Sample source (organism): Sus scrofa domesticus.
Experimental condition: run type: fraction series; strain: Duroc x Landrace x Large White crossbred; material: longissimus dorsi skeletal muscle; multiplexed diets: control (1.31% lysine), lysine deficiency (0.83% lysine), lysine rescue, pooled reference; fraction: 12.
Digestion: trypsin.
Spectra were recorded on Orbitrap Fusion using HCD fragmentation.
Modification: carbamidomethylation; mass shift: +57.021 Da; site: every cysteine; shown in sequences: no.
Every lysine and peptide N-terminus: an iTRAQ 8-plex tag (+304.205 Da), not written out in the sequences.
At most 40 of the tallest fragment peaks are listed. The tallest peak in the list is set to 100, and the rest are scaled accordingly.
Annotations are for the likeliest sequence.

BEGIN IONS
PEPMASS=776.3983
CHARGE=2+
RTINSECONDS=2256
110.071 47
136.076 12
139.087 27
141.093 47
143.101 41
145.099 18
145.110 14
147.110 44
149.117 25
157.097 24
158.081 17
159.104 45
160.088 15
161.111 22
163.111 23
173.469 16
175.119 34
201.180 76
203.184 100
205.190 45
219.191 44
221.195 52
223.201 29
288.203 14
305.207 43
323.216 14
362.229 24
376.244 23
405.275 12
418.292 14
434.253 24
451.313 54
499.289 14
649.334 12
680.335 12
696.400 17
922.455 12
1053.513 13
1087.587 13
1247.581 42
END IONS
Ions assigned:
175.12	y1 +R
680.34	y5
922.46	y7 +LE
1053.51	y8 +M
362.23	b1 +G
499.29	b2 +H
110.07	Imm-H
136.08	Imm-Y
Leading candidate: GHMLENYVER (confidence 90%)
Precursor error: +0.1 ppm
Intensity explained: 14%
Bonds covered: 5 of 9
Observed mass: 1550.782 Da